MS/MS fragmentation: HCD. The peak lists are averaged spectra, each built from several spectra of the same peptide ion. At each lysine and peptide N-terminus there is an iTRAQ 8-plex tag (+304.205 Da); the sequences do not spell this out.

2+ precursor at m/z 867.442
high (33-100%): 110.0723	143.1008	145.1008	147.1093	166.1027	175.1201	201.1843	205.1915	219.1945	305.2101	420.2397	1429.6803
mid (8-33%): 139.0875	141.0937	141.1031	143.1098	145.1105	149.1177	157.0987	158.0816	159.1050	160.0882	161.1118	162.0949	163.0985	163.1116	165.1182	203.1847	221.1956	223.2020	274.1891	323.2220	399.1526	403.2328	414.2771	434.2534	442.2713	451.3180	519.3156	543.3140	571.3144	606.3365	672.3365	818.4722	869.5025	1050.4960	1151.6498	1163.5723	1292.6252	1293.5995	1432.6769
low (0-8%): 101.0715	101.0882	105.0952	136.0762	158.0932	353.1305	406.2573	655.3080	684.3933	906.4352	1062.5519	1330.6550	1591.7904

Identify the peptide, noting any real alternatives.
HEIGSAYPGDEVR (99%)

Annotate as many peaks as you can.
* 110.0723 = imm H
* 136.0762 = imm Y
* 158.0932 = y1-NH3
* 175.1201 = y1
* 274.1891 = y2
* 305.2101 = whole tag
* 399.1526 = int(PGDE)
* 403.2328 = y3
* 414.2771 = a1
* 442.2713 = b1
* 543.3140 = a2
* 571.3144 = b2
* 655.3080 = y6-NH3
* 672.3365 = y6
* 684.3933 = b3
* 906.4352 = y8
* 1050.4960 = y10
* 1062.5519 = b7
* 1163.5723 = y11
* 1292.6252 = y12

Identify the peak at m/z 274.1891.
Ion y2 is the peak at m/z 274.1891: the last 2 residues (VR), charge 1+.